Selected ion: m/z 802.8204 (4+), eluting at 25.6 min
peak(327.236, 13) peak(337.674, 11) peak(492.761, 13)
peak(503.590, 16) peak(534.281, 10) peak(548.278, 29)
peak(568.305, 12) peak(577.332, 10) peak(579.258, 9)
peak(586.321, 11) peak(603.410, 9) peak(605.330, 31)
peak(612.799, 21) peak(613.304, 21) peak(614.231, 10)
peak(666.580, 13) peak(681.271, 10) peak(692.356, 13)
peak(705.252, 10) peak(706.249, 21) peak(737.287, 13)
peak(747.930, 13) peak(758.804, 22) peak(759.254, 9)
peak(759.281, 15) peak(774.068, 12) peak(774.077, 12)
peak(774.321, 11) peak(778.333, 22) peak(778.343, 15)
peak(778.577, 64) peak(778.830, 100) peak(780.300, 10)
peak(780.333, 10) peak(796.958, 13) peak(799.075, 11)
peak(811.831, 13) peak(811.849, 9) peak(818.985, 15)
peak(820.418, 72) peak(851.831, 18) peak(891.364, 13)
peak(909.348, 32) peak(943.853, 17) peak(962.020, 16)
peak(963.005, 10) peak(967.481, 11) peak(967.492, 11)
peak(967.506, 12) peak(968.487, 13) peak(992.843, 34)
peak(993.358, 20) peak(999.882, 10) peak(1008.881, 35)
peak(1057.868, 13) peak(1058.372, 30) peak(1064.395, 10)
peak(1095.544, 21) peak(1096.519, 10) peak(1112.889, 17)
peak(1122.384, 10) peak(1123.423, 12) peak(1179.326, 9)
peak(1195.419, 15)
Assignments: y6 = 586.321 | y10^2 = 579.258 | y13^2 = 758.804 | y15^2 = 851.831 | y16^2 = 909.348 | y17^2 = 992.843 | y18^3 = 705.252 | y19^3 = 747.930 | y20^3 = 796.958 | b3 = 327.236 | b5 = 605.330 | b6 = 692.356 | b7 = 820.418 | b8 = 967.492 | b9 = 1095.544 | b9^2 = 548.278 | b10^2 = 612.799 | y6-18 = 568.305 | y17-98^2 = 943.853 | y19-17^2 = 1112.889 | b6-18^2 = 337.674 | a5 = 577.332 | precursor-98^4 = 778.333 | b10^2 iso1 = 613.304 | precursor-98^4 iso1 = 778.577 | precursor-98^4 iso2 = 778.830
Peptide: KVVDYSQFQES[+79.9663]DDADEDY[+79.9663]GRDSGPPTK
P(correct): 90%
Modified residues: phosphorylation on S11 and phosphorylation on Y18
Molecular formula: C129H192N34O58P2
Explained intensity: 56%
Protein: Nuclear ubiquitous casein and cyclin-dependent kinase substrate 1 (NUCKS1, Q9H1E3)
Species: Homo sapiens
Measured neutral mass: 3207.252 Da

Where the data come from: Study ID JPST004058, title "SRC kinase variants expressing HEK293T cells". The sample comes from Homo sapiens. Sample details: strain: HEK293T; material: cell lysate; extract: TiO2 phosphopeptide enrichment. Proteolytic enzyme: trypsin.